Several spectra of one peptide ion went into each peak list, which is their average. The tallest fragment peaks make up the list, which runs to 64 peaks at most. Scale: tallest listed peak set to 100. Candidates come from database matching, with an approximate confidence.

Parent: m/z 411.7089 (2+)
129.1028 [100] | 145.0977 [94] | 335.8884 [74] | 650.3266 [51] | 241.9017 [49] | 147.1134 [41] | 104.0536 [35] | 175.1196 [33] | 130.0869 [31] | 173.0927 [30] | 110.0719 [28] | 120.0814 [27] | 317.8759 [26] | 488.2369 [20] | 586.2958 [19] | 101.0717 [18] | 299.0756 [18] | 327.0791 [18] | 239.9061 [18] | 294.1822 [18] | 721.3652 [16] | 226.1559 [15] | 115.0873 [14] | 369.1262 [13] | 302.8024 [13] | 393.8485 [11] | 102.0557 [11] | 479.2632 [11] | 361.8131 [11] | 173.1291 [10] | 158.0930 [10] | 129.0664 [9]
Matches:
  TAGNGQFK [almost certain, 99%]
Modifications: none; Explained intensity: 49%; Bond coverage: 5 of 7; Order not fixed by the main ion series: G3-N4, G5-Q6
Assignments: 129.1028 y1-H2O | 145.0977 a2 | 650.3266 y6 | 147.1134 y1 | 130.0869 y1-NH3 | 173.0927 b2 | 120.0814 immonium F | 101.0717 immonium Q | 294.1822 y2 | 721.3652 y7 | 479.2632 y4

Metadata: The sample material stems from Escherichia coli. Fragmentation used: HCD.